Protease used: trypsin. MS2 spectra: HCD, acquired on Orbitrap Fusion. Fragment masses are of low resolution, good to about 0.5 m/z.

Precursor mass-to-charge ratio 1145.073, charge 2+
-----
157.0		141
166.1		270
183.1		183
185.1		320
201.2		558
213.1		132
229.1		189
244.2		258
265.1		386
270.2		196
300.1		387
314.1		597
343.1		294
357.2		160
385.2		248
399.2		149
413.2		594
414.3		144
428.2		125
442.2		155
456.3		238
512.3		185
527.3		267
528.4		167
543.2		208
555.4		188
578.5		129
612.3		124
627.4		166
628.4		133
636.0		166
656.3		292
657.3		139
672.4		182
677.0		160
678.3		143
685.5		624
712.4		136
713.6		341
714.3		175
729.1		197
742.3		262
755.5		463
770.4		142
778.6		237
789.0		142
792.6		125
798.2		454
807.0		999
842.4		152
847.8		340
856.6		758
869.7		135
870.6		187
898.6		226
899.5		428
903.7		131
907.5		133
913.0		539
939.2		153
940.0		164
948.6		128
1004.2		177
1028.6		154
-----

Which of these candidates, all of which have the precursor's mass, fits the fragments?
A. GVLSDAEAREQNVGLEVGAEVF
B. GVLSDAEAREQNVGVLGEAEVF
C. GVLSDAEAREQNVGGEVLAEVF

C

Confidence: 0.99
Peak assignments: 157.0 b2, 166.1 y1, 265.1 y2, 270.2 b3, 357.2 b4, 543.2 b6, 578.5 y5, 672.4 b7, 685.5 b13^2, 807.0 b16^2, 856.6 b17^2, 899.5 b9, 913.0 b18^2, 1028.6 b10